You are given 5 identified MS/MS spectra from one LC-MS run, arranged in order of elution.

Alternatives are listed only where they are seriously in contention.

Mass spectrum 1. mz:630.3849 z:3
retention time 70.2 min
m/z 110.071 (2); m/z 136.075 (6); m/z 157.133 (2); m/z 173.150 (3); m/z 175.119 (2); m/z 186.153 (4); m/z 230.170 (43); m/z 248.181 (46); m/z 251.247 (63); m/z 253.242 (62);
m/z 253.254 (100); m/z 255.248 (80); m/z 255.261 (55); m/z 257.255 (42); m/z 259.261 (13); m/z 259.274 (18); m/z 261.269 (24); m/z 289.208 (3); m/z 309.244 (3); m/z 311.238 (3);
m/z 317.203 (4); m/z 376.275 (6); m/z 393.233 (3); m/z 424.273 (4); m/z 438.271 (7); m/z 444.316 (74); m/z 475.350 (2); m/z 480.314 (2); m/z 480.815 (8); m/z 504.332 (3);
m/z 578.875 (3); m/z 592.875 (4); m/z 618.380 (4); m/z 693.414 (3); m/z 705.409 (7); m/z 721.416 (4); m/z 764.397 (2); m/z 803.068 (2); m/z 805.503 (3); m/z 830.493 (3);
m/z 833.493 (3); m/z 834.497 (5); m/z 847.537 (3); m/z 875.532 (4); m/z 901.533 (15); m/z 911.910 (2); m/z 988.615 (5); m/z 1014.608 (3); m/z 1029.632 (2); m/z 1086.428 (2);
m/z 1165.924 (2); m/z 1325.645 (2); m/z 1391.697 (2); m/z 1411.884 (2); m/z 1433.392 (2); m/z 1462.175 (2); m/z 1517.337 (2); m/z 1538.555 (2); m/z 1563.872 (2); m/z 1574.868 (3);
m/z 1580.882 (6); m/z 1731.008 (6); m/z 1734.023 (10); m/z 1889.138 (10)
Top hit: [TMT6plex]-SSGGK[TMT6plex]LPVSNQK[TMT6plex]
ID confidence: fairly high, 90%
Competing matches: none
Molecular formula: C74[13C]12H148N19[15N]3O24
Mass error: -1.2 ppm
Order taken from the database: S2-K5, P7-V8
Peak assignments:
m/z 110.071 (2) ?; m/z 136.075 (6) ?; m/z 157.133 (2) ?; m/z 173.150 (3) ?; m/z 175.119 (2) ?; m/z 186.153 (4) ?; m/z 230.170 (43) whole tag; m/z 248.181 (46) ?; m/z 251.247 (63) ?; m/z 253.242 (62) ?;
m/z 253.254 (100) ?; m/z 255.248 (80) ?; m/z 255.261 (55) ?; m/z 257.255 (42) ?; m/z 259.261 (13) ?; m/z 259.274 (18) ?; m/z 261.269 (24) ?; m/z 289.208 (3) a1; m/z 309.244 (3) ?; m/z 311.238 (3) ?;
m/z 317.203 (4) b1; m/z 376.275 (6) y1; m/z 393.233 (3) ?; m/z 424.273 (4) ?; m/z 438.271 (7) b5^2; m/z 444.316 (74) ?; m/z 475.350 (2) ?; m/z 480.314 (2) ?; m/z 480.815 (8) ?; m/z 504.332 (3) y2;
m/z 578.875 (3) ?; m/z 592.875 (4) b8^2; m/z 618.380 (4) y3; m/z 693.414 (3) b10^2; m/z 705.409 (7) y4; m/z 721.416 (4) ?; m/z 764.397 (2) ?; m/z 803.068 (2) ?; m/z 805.503 (3) ?; m/z 830.493 (3) ?;
m/z 833.493 (3) ?; m/z 834.497 (5) ?; m/z 847.537 (3) a5; m/z 875.532 (4) b5; m/z 901.533 (15) y6; m/z 911.910 (2) ?; m/z 988.615 (5) b6; m/z 1014.608 (3) y7; m/z 1029.632 (2) ?; m/z 1086.428 (2) ?;
m/z 1165.924 (2) ?; m/z 1325.645 (2) ?; m/z 1391.697 (2) ?; m/z 1411.884 (2) y9-NH3; m/z 1433.392 (2) ?; m/z 1462.175 (2) ?; m/z 1517.337 (2) ?; m/z 1538.555 (2) ?; m/z 1563.872 (2) ?; m/z 1574.868 (3) ?;
m/z 1580.882 (6) ?; m/z 1731.008 (6) ?; m/z 1734.023 (10) ?; m/z 1889.138 (10) p

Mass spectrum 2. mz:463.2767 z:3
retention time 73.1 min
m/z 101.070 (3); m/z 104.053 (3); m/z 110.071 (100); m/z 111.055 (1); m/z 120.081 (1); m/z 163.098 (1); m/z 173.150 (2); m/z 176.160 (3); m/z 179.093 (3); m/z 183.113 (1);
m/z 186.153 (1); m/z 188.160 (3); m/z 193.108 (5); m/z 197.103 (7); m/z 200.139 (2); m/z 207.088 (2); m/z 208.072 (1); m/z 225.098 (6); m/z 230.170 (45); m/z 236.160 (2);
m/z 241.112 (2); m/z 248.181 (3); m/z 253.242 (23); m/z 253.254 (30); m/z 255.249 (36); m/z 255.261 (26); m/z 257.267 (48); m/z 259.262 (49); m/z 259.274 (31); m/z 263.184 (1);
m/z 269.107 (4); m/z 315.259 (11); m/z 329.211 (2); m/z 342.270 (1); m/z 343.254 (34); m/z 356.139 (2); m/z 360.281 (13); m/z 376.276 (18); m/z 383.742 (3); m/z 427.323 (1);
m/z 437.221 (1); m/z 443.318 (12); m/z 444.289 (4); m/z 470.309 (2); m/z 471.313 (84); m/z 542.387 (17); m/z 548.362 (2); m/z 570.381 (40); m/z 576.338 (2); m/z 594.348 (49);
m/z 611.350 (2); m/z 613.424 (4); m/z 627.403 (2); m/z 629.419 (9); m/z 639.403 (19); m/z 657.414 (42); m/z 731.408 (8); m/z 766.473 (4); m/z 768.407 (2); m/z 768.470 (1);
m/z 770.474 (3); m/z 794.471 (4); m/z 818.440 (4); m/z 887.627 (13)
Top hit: [TMT6plex]-LQVSHMSK[TMT6plex]
ID confidence: high, 99%
Competing matches: none
Molecular formula: C55[13C]8H108N14[15N]2O16S
Mass error: +1.7 ppm
Order taken from the database: M6-S7
Peak assignments:
m/z 101.070 (3) Imm-Q; m/z 104.053 (3) Imm-M; m/z 110.071 (100) Imm-H; m/z 111.055 (1) ?; m/z 120.081 (1) ?; m/z 163.098 (1) ?; m/z 173.150 (2) ?; m/z 176.160 (3) ?; m/z 179.093 (3) ?; m/z 183.113 (1) ?;
m/z 186.153 (1) ?; m/z 188.160 (3) ?; m/z 193.108 (5) ?; m/z 197.103 (7) int(SH-CO); m/z 200.139 (2) ?; m/z 207.088 (2) int(SH-H2O); m/z 208.072 (1) ?; m/z 225.098 (6) int(SH); m/z 230.170 (45) whole tag; m/z 236.160 (2) ?;
m/z 241.112 (2) int(HM-CO); m/z 248.181 (3) ?; m/z 253.242 (23) ?; m/z 253.254 (30) ?; m/z 255.249 (36) ?; m/z 255.261 (26) ?; m/z 257.267 (48) ?; m/z 259.262 (49) ?; m/z 259.274 (31) ?; m/z 263.184 (1) ?;
m/z 269.107 (4) int(HM); m/z 315.259 (11) a1; m/z 329.211 (2) ?; m/z 342.270 (1) ?; m/z 343.254 (34) b1; m/z 356.139 (2) int(SHM); m/z 360.281 (13) ?; m/z 376.276 (18) y1; m/z 383.742 (3) ?; m/z 427.323 (1) ?;
m/z 437.221 (1) ?; m/z 443.318 (12) a2; m/z 444.289 (4) ?; m/z 470.309 (2) ?; m/z 471.313 (84) b2; m/z 542.387 (17) a3; m/z 548.362 (2) ?; m/z 570.381 (40) b3; m/z 576.338 (2) y3-H2O; m/z 594.348 (49) y3;
m/z 611.350 (2) ?; m/z 613.424 (4) ?; m/z 627.403 (2) ?; m/z 629.419 (9) a4; m/z 639.403 (19) b4-H2O; m/z 657.414 (42) b4; m/z 731.408 (8) y4; m/z 766.473 (4) a5; m/z 768.407 (2) ?; m/z 768.470 (1) ?;
m/z 770.474 (3) ?; m/z 794.471 (4) b5; m/z 818.440 (4) y5; m/z 887.627 (13) ?

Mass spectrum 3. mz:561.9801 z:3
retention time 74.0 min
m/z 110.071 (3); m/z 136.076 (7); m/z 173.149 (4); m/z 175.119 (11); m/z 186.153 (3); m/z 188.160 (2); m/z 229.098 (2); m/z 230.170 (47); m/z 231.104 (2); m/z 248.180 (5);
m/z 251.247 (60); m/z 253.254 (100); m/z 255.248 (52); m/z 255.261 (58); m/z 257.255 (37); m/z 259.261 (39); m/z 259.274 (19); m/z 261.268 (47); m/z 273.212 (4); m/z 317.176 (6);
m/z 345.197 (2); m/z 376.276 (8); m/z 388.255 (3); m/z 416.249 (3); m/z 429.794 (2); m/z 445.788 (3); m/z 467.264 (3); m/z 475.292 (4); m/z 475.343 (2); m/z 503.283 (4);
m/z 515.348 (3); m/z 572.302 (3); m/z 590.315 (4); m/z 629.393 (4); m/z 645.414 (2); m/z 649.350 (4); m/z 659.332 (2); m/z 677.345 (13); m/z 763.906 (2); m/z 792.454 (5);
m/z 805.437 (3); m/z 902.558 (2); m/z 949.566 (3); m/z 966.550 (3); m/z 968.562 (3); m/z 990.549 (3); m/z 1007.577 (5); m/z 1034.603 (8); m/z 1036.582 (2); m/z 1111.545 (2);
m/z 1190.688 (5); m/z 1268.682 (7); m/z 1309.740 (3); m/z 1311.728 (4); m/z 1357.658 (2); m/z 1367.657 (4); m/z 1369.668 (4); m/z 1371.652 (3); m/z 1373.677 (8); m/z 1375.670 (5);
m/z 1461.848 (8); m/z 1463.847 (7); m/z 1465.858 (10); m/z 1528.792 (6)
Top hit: [TMT6plex]-WSSSPTYNK[TMT6plex]R
ID confidence: fairly high, 90%
Competing matches: none
Molecular formula: C70[13C]8H120N18[15N]2O21
Mass error: +2.3 ppm
Order taken from the database: P5-K9
Peak assignments:
m/z 110.071 (3) ?; m/z 136.076 (7) Imm-Y; m/z 173.149 (4) ?; m/z 175.119 (11) y1; m/z 186.153 (3) ?; m/z 188.160 (2) ?; m/z 229.098 (2) ?; m/z 230.170 (47) whole tag; m/z 231.104 (2) ?; m/z 248.180 (5) ?;
m/z 251.247 (60) ?; m/z 253.254 (100) ?; m/z 255.248 (52) ?; m/z 255.261 (58) ?; m/z 257.255 (37) ?; m/z 259.261 (39) ?; m/z 259.274 (19) ?; m/z 261.268 (47) ?; m/z 273.212 (4) ?; m/z 317.176 (6) ?;
m/z 345.197 (2) ?; m/z 376.276 (8) ?; m/z 388.255 (3) a1; m/z 416.249 (3) b1; m/z 429.794 (2) ?; m/z 445.788 (3) ?; m/z 467.264 (3) ?; m/z 475.292 (4) a2; m/z 475.343 (2) ?; m/z 503.283 (4) b2;
m/z 515.348 (3) y2-NH3; m/z 572.302 (3) b3-H2O; m/z 590.315 (4) b3; m/z 629.393 (4) y3-NH3; m/z 645.414 (2) ?; m/z 649.350 (4) a4; m/z 659.332 (2) b4-H2O; m/z 677.345 (13) b4; m/z 763.906 (2) ?; m/z 792.454 (5) y4-NH3;
m/z 805.437 (3) ?; m/z 902.558 (2) ?; m/z 949.566 (3) ?; m/z 966.550 (3) ?; m/z 968.562 (3) ?; m/z 990.549 (3) y6-NH3; m/z 1007.577 (5) y6; m/z 1034.603 (8) ?; m/z 1036.582 (2) ?; m/z 1111.545 (2) ?;
m/z 1190.688 (5) ?; m/z 1268.682 (7) y9; m/z 1309.740 (3) ?; m/z 1311.728 (4) ?; m/z 1357.658 (2) ?; m/z 1367.657 (4) ?; m/z 1369.668 (4) ?; m/z 1371.652 (3) ?; m/z 1373.677 (8) ?; m/z 1375.670 (5) ?;
m/z 1461.848 (8) ?; m/z 1463.847 (7) ?; m/z 1465.858 (10) ?; m/z 1528.792 (6) ?

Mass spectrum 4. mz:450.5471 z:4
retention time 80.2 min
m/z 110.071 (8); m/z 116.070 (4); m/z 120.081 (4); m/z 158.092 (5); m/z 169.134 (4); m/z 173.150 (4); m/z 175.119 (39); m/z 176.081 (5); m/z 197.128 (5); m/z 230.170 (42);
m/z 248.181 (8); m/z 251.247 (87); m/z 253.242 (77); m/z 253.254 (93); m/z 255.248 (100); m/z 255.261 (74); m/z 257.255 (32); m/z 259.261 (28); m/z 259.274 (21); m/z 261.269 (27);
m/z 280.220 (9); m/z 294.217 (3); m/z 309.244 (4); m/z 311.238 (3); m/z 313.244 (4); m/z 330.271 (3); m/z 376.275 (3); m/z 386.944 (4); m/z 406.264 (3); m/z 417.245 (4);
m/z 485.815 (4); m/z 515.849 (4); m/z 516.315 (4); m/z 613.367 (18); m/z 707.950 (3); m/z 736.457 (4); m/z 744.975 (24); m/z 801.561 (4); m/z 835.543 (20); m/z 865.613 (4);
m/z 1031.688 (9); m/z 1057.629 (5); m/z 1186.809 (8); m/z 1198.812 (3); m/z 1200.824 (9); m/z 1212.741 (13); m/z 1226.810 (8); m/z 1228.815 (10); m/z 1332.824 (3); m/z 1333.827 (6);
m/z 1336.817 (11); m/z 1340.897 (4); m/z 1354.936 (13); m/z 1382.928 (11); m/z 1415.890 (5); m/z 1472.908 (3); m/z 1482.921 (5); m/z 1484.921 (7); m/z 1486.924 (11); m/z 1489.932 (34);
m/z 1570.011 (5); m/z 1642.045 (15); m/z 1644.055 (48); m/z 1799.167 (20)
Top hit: [TMT6plex]-K[TMT6plex]LEK[TMT6plex]PVLER
ID confidence: fairly high, 90%
Competing matches: none
Molecular formula: C74[13C]12H150N17[15N]3O20
Mass error: -3.1 ppm
Order taken from the database: L2-E3, L7-E8
Peak assignments:
m/z 110.071 (8) ?; m/z 116.070 (4) ?; m/z 120.081 (4) ?; m/z 158.092 (5) y1-NH3; m/z 169.134 (4) ?; m/z 173.150 (4) ?; m/z 175.119 (39) y1; m/z 176.081 (5) ?; m/z 197.128 (5) ?; m/z 230.170 (42) whole tag;
m/z 248.181 (8) ?; m/z 251.247 (87) ?; m/z 253.242 (77) ?; m/z 253.254 (93) ?; m/z 255.248 (100) ?; m/z 255.261 (74) ?; m/z 257.255 (32) ?; m/z 259.261 (28) ?; m/z 259.274 (21) ?; m/z 261.269 (27) ?;
m/z 280.220 (9) ?; m/z 294.217 (3) b1^2; m/z 309.244 (4) ?; m/z 311.238 (3) ?; m/z 313.244 (4) ?; m/z 330.271 (3) ?; m/z 376.275 (3) ?; m/z 386.944 (4) ?; m/z 406.264 (3) ?; m/z 417.245 (4) y3;
m/z 485.815 (4) y6^2; m/z 515.849 (4) ?; m/z 516.315 (4) y4; m/z 613.367 (18) y5; m/z 707.950 (3) ?; m/z 736.457 (4) ?; m/z 744.975 (24) ?; m/z 801.561 (4) a3; m/z 835.543 (20) ?; m/z 865.613 (4) ?;
m/z 1031.688 (9) ?; m/z 1057.629 (5) ?; m/z 1186.809 (8) b4; m/z 1198.812 (3) ?; m/z 1200.824 (9) ?; m/z 1212.741 (13) y8; m/z 1226.810 (8) ?; m/z 1228.815 (10) ?; m/z 1332.824 (3) ?; m/z 1333.827 (6) ?;
m/z 1336.817 (11) ?; m/z 1340.897 (4) ?; m/z 1354.936 (13) a6; m/z 1382.928 (11) b6; m/z 1415.890 (5) ?; m/z 1472.908 (3) ?; m/z 1482.921 (5) ?; m/z 1484.921 (7) ?; m/z 1486.924 (11) ?; m/z 1489.932 (34) ?;
m/z 1570.011 (5) ?; m/z 1642.045 (15) ?; m/z 1644.055 (48) ?; m/z 1799.167 (20) p

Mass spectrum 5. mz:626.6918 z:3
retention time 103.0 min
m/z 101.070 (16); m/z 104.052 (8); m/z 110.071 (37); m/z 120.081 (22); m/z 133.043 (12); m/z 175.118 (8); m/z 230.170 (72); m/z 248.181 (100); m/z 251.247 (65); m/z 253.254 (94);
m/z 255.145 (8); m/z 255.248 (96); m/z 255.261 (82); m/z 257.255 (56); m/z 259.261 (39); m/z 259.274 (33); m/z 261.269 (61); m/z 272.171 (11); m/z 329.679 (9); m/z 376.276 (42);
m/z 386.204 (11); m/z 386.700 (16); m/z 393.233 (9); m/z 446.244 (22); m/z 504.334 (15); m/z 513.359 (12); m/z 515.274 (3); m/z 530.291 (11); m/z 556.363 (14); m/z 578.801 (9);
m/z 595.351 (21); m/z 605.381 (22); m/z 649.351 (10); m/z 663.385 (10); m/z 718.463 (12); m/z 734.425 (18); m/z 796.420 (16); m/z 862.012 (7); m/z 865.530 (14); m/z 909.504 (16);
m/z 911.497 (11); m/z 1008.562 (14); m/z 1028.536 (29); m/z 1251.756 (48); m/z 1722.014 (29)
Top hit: [TMT6plex]-YHQNLQFLTQK[TMT6plex]
ID confidence: high, 99%
Competing matches: none
Molecular formula: C81[13C]8H138N20[15N]2O22
Mass error: -1.6 ppm
Order taken from the database: L5-Q6
Peak assignments:
m/z 101.070 (16) Imm-Q; m/z 104.052 (8) ?; m/z 110.071 (37) Imm-H; m/z 120.081 (22) Imm-F; m/z 133.043 (12) ?; m/z 175.118 (8) ?; m/z 230.170 (72) whole tag; m/z 248.181 (100) ?; m/z 251.247 (65) ?; m/z 253.254 (94) ?;
m/z 255.145 (8) ?; m/z 255.248 (96) ?; m/z 255.261 (82) ?; m/z 257.255 (56) ?; m/z 259.261 (39) ?; m/z 259.274 (33) ?; m/z 261.269 (61) ?; m/z 272.171 (11) ?; m/z 329.679 (9) b3^2; m/z 376.276 (42) y1;
m/z 386.204 (11) ?; m/z 386.700 (16) b4^2; m/z 393.233 (9) b1; m/z 446.244 (22) ?; m/z 504.334 (15) y2; m/z 513.359 (12) ?; m/z 515.274 (3) ?; m/z 530.291 (11) b2; m/z 556.363 (14) ?; m/z 578.801 (9) ?;
m/z 595.351 (21) ?; m/z 605.381 (22) y3; m/z 649.351 (10) ?; m/z 663.385 (10) ?; m/z 718.463 (12) y4; m/z 734.425 (18) ?; m/z 796.420 (16) ?; m/z 862.012 (7) ?; m/z 865.530 (14) y5; m/z 909.504 (16) ?;
m/z 911.497 (11) ?; m/z 1008.562 (14) ?; m/z 1028.536 (29) ?; m/z 1251.756 (48) ?; m/z 1722.014 (29) ?

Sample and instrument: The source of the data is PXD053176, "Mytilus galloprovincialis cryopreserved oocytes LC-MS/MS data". Taxon: Mytilus galloprovincialis. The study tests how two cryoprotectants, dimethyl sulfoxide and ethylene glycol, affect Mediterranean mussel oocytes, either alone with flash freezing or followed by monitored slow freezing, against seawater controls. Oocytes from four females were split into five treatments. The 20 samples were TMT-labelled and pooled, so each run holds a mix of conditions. The sample: material: oocytes; multiplexed conditions: seawater control, DMSO 1.5 M, ethylene glycol 1.5 M, each cryoprotectant with flash freezing or monitored slow freezing; fraction: 7. The proteins underwent trypsin digestion. The instrument in this experiment was LTQ Orbitrap Elite.